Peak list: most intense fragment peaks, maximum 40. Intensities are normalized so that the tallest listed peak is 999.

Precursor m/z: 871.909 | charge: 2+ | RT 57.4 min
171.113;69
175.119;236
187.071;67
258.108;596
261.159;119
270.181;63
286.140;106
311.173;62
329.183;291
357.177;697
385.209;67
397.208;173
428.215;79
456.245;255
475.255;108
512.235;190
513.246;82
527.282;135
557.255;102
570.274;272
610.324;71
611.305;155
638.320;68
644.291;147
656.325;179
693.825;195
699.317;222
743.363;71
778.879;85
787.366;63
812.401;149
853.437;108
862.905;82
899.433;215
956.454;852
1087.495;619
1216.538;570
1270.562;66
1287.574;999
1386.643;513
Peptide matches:
1. ADAVVAEMGSLEGSNHR [almost certain, 99%]
Mods: none | Chemical formula: C70H115N23O27S | Calculated monoisotopic mass: 1741.8053 Da | Explained intensity: 86% | Bond coverage: 12 of 16 | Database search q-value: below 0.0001 | Order not shown by the fragments: A1-D2, G13-H16
Peaks accounted for: y1 175.119; y5 570.274; y6 699.317; y7 812.401; y8 899.433; y9 956.454; y10 1087.495; y11 1216.538; y12 1287.574; y12²⁺ 644.291; y13 1386.643; y13²⁺ 693.825; y14²⁺ 743.363; y15²⁺ 778.879; b2 187.071; b3 258.108; b4 357.177; b5 456.245; b6 527.282; b7 656.325; b8 787.366; b7-H2O 638.320; a4 329.183; precursor-H2O²⁺ 862.905; internal AV 171.113; internal AVV 270.181; internal DAV 286.140; internal DAVV 385.209

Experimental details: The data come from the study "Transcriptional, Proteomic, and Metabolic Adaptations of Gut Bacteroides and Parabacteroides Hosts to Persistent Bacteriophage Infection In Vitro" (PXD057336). Proteins were subjected to digestion with trypsin. Spectra were recorded on Orbitrap Exploris 480 using HCD fragmentation.